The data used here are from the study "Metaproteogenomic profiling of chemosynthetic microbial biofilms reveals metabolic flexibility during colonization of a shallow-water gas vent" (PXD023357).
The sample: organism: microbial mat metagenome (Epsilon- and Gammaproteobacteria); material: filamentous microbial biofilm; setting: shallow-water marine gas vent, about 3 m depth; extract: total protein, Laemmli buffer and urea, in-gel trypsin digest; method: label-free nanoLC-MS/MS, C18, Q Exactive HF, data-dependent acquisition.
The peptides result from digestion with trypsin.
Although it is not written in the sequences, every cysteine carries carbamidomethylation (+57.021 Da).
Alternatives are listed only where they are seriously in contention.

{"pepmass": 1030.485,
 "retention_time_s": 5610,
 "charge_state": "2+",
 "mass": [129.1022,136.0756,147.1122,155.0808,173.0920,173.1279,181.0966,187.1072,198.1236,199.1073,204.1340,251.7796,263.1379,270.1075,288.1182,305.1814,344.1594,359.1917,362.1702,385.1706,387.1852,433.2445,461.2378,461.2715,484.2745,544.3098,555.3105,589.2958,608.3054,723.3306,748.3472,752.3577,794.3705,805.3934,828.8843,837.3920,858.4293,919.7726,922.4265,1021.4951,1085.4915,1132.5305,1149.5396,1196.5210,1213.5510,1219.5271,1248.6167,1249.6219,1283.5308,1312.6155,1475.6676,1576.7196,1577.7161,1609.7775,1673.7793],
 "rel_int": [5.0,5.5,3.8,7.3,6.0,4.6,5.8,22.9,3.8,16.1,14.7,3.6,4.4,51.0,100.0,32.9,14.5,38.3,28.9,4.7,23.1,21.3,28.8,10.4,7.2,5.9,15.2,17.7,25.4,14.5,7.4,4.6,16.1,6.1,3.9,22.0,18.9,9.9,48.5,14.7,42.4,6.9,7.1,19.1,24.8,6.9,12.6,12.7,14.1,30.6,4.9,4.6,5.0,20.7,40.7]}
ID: ATDVPTYVQYGAADM(ox)GVTGK (99%)
PTMs: oxidation on M15
Molecular formula: C89H138N22O32S
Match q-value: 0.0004
Precursor neutral mass: 2058.955 Da
Order taken from the database: A1-T2, G11-A12, G16-V17
Peaks accounted for:
129.1022 y1-H2O
136.0756 immonium Y
147.1122 y1
155.0808 b2-H2O
173.0920 b2
181.0966 PT-H2O internal
187.1072 y2-NH3
199.1073 PT internal
204.1340 y2
263.1379 YV internal
270.1075 b3-H2O
288.1182 b3
305.1814 y3
344.1594 PTY-H2O internal
359.1917 a4
362.1702 PTY internal
387.1852 b4
461.2378 VPTY internal
461.2715 y5
544.3098 y6-CH4SO
589.2958 PTYVQ internal
608.3054 y6
723.3306 y7
748.3472 b7
752.3577 PTYVQY internal
794.3705 y8
805.3934 y16-CH4SO^2
828.8843 y16-NH3^2
837.3920 y16^2
858.4293 y10-CH4SO
922.4265 y10
1021.4951 y11-CH4SO
1085.4915 y11
1196.5210 y12-NH3
1213.5510 y12
1248.6167 y13-CH4SO
1249.6219 y13-CH4SO 13C
1312.6155 y13
1475.6676 y14
1576.7196 y15
1577.7161 y15 13C
1609.7775 y16-CH4SO
1673.7793 y16